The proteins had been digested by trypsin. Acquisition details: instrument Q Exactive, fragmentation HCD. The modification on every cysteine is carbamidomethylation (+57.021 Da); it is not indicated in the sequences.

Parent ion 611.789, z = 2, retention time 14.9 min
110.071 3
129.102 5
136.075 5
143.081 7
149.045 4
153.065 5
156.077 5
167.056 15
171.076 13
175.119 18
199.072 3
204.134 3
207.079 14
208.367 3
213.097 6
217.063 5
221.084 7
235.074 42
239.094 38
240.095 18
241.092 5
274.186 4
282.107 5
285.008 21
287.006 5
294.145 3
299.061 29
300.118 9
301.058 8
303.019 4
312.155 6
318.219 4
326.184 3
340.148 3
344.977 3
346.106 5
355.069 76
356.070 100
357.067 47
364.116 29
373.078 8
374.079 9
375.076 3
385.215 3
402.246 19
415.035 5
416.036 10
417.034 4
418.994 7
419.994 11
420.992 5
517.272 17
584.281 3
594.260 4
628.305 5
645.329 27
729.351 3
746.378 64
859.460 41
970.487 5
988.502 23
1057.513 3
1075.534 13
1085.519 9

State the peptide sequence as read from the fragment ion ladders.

The uncharged mass of the precursor at m/z 611.789 (2+) is 1221.563 Da.

With water plus a proton (19.018) as the starting point, the y ladder from the C-terminus reads:
y1 175.119: +156.101 = R
y2 274.186: +99.067 = V
y3 402.246: +128.060 = Q
y4 517.272: +115.026 = D
y5 645.329: +128.057 = Q
y6 746.378: +101.049 = T
y7 859.460: +113.082 = L/I
y8 988.502: +129.042 = E
y9 1075.534: +87.032 = S
Final y -> MH+: 147.04 = M(+15.99)

From the N-terminus, the b series, with one proton (1.007) as its origin:
b2 235.074: +234.067 = possibly M(+15.99) + S (order not shown)
b3 364.116: +129.042 = E

The assignment is M[Oxidation]SELTQDQVR, and calculation gives its mass as 1221.566 Da. The mass differences alone cannot distinguish L from I.

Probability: 0.99
Marked peaks: b_2-CH4SO = 171.076, y_1 = 175.119, a_2 = 207.079, b_2-H2O = 217.063, b_2 = 235.074, y_2 = 274.186, b_3-CH4SO = 300.118, b_3-H2O = 346.106, b_3 = 364.116, y_3-NH3 = 385.215, y_3 = 402.246, y_4 = 517.272, y_5-NH3 = 628.305, y_5 = 645.329, y_6-NH3 = 729.351, y_6 = 746.378, y_7 = 859.460, y_8-H2O = 970.487, y_8 = 988.502, y_9 = 1075.534